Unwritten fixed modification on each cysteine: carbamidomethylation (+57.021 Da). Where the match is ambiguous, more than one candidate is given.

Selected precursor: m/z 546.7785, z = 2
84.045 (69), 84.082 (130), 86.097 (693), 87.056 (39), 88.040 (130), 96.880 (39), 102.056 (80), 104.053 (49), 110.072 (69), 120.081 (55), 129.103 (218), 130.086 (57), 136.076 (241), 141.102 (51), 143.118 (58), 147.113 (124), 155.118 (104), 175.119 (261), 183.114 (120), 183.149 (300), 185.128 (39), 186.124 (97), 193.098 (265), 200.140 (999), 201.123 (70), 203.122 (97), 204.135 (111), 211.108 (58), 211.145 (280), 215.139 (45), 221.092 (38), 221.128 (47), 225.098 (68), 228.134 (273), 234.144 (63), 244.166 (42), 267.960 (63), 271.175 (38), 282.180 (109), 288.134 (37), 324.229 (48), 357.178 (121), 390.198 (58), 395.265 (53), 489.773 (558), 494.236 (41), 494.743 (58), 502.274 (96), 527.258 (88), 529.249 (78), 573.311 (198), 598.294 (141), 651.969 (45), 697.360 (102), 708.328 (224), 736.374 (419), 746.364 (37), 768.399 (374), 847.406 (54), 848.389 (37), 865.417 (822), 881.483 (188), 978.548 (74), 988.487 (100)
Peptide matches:
1. NIEYANNVR, probability 99%
Modifications: none
Elemental formula: C46H73N15O16
Share of listed intensity explained: 46%
Bond coverage: 5 of 8
Source protein: EH domain-containing and endocytosis protein 1 (EDE1, P34216)
Protein's organism: Saccharomyces cerevisiae
Measured neutral mass: 1091.542 Da
Residues whose order the peaks leave open: N1-I2, N6-V8
Ions assigned:
84.045 69 Imm-E-H2O
84.082 130 none
86.097 693 Imm-L/I
87.056 39 a1
88.040 130 none
96.880 39 none
102.056 80 Imm-E
104.053 49 none
110.072 69 none
120.081 55 none
129.103 218 none
130.086 57 none
136.076 241 Imm-Y
141.102 51 none
143.118 58 none
147.113 124 none
155.118 104 none
175.119 261 y1
183.114 120 none
183.149 300 none
185.128 39 none
186.124 97 none
193.098 265 none
200.140 999 a2
201.123 70 none
203.122 97 none
204.135 111 none
211.108 58 b2-NH3
211.145 280 none
215.139 45 none
221.092 38 none
221.128 47 none
225.098 68 none
228.134 273 b2
234.144 63 none
244.166 42 none
267.960 63 none
271.175 38 none
282.180 109 none
288.134 37 none
324.229 48 none
357.178 121 b3
390.198 58 none
395.265 53 none
489.773 558 none
494.236 41 none
494.743 58 none
502.274 96 y4
527.258 88 none
529.249 78 none
573.311 198 y5
598.294 141 none
651.969 45 none
697.360 102 none
708.328 224 none
736.374 419 y6
746.364 37 none
768.399 374 none
847.406 54 y7-H2O
848.389 37 y7-NH3
865.417 822 y7
881.483 188 none
978.548 74 none
988.487 100 none

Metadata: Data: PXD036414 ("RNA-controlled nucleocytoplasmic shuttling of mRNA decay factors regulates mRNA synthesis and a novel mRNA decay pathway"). Sample origin: Saccharomyces cerevisiae. Experimental condition: treatment: anti-FLAG pull-down (bait Xrn1-FLAG); extract: SDS-PAGE in-gel tryptic digest. Digestion enzyme: trypsin. Fragment spectra were generated by HCD and measured on Q Exactive.